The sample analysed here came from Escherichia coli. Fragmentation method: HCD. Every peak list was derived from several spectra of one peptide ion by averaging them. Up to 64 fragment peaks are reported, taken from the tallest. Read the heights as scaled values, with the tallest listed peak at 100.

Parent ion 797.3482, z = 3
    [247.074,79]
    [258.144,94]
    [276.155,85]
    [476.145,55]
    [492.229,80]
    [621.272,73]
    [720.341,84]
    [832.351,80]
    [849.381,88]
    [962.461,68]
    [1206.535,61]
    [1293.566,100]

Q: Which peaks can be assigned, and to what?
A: 276.16 is y2 +EK, 492.23 is y4 +SE, 621.27 is y5 +E, 720.34 is y6 +V, 849.38 is y7 +E, 962.46 is y8 +I, 1206.54 is y10 +DE, 1293.57 is y11 +S, 247.07 is b2 +MD, 476.15 is b4 +ND, 832.35 is b7 +KID, 258.14 is y2-H2O

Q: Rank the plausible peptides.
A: MDNDKIDQHSDEIEVESEEK 99%

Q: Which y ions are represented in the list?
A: y2, y4, y5, y6, y7, y8, y10 and y11.